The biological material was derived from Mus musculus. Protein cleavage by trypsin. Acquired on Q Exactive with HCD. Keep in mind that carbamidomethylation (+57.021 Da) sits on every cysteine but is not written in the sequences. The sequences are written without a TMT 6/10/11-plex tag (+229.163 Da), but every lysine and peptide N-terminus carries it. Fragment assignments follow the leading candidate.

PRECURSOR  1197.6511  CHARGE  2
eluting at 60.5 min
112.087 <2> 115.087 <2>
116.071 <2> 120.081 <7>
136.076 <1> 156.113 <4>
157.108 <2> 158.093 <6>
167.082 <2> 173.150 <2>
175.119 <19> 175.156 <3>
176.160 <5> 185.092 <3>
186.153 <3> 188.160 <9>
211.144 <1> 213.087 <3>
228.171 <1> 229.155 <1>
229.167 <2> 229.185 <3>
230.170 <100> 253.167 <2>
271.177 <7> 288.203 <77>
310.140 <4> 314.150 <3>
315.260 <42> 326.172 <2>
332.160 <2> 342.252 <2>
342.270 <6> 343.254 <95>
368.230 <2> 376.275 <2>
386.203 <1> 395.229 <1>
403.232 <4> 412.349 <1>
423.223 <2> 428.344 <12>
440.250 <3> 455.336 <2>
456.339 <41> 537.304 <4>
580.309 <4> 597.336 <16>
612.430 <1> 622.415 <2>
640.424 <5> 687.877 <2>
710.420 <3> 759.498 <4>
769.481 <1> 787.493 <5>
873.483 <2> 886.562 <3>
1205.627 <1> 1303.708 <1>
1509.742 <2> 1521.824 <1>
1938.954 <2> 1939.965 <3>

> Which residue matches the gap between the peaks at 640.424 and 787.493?
The difference is 147.069, which corresponds to phenylalanine (F), residue mass 147.068.

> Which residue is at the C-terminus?
Arginine (R).

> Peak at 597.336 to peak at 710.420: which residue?
A difference of 113.084 is observed; it matches leucine or isoleucine (L/I), residue mass 113.084.

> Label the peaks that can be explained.
175.12 = y1, 288.20 = y2, 403.23 = y3, 597.34 = y5, 710.42 = y6, 873.48 = y7, 1205.63 = y10, 1938.95 = y17, 343.25 = b1, 456.34 = b2, 640.42 = b4, 787.49 = b5, 886.56 = b6, 1303.71 = b10, 1521.82 = b12, 157.11 = y1-H2O, 158.09 = y1-NH3, 271.18 = y2-NH3, 386.20 = y3-NH3, 580.31 = y5-NH3, 622.42 = b4-H2O, 769.48 = b5-H2O, 315.26 = a1, 428.34 = a2, 612.43 = a4, 759.50 = a5, 167.08 = int(PS-H2O), 185.09 = int(PS), 211.14 = int(LP), 213.09 = int(PD), 310.14 = int(PPD), 314.15 = int(PSF-H2O), 326.17 = int(PDL), 332.16 = int(PSF), 423.22 = int(LPPD), 112.09 = imm. R-NH3, 120.08 = imm. F, 136.08 = imm. Y, 230.17 = tag ion, 1939.97 = y17 13C

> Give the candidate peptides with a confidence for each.
LLPSFVSSENAFYLPPDLR - 0.99

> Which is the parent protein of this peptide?
Collagen alpha-3(VI) chain (Col6a3, E9PWQ3), residues 2812 to 2830.

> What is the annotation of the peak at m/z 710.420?
That's y6 at m/z 710.420, in other words the last 6 residues (LPPDLR), charge 1+.